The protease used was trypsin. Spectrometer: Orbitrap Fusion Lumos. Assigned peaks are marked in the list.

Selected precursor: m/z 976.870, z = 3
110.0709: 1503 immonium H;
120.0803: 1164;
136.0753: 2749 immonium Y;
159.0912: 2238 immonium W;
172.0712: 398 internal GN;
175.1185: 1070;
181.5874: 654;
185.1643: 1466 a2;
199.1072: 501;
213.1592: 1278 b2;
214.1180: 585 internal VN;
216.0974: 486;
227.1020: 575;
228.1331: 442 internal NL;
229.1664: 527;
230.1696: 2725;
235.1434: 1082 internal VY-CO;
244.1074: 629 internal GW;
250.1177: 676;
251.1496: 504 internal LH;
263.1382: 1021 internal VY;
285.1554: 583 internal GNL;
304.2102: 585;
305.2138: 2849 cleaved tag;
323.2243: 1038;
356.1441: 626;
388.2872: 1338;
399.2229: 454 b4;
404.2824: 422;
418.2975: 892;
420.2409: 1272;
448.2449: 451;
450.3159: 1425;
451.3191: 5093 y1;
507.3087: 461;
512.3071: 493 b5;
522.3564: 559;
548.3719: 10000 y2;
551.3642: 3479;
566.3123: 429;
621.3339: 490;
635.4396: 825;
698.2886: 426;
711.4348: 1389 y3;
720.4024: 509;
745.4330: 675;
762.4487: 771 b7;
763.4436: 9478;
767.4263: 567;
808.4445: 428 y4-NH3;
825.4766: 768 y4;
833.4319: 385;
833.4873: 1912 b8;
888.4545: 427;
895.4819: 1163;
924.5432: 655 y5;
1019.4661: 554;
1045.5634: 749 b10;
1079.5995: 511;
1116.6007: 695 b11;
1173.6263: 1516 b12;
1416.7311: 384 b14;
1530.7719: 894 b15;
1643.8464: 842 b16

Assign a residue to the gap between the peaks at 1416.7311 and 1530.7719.
The interval measures 114.0408 and matches asparagine (N), residue mass 114.0429.

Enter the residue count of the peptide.
24 residues long.

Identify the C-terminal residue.
Lysine (K)

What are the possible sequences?
  LVEGILHAPDAGWGNLVYVVNYPK[TMTpro]: 0.99

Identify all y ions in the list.
y1, y2, y3, y4 and y5.

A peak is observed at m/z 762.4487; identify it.
m/z 762.4487 represents b7, namely the first 7 residues (LVEGILH), charge 1+.

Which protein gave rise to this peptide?
TAR DNA-binding protein 43 (Tardbp, Q921F2), residues 56 to 79.

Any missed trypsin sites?
No missed sites.